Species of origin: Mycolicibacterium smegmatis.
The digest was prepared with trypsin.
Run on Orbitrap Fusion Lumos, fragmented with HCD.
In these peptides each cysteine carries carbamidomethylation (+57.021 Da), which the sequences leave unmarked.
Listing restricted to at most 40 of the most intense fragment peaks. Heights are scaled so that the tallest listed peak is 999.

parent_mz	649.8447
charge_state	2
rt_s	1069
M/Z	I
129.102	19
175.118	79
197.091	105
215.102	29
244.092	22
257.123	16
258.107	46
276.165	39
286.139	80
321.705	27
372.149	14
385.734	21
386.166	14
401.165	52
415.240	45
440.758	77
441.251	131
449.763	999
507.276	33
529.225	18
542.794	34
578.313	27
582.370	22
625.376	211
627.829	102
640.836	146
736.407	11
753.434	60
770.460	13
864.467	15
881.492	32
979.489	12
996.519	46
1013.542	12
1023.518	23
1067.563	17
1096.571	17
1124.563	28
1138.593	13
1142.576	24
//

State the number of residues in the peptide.
Number of residues: 11.

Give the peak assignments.
175.118 y1 | 197.091 b2-H2O | 215.102 b2 | 244.092 int. DQ | 257.123 int. QQ | 258.107 int. AAD | 276.165 y2 | 286.139 b3 | 321.705 y5^2 | 372.149 int. DQQ | 385.734 y6^2 | 386.166 int. AADQ | 401.165 b4 | 415.240 y3-NH3 | 440.758 y7-H2O^2 | 441.251 y7-NH3^2 | 449.763 y7^2 | 507.276 y8^2 | 529.225 b5 | 542.794 y9^2 | 578.313 y10^2 | 625.376 y5-NH3 | 640.836 prec-H2O^2 | 753.434 y6-NH3 | 770.460 y6 | 881.492 y7-NH3 | 996.519 y8-NH3 | 1013.542 y8 | 1023.518 b9 | 1067.563 y9-NH3 | 1096.571 a10 | 1124.563 b10 | 1138.593 y10-NH3

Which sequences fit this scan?
[+42.0106]-TAADQQPIRTR (99%)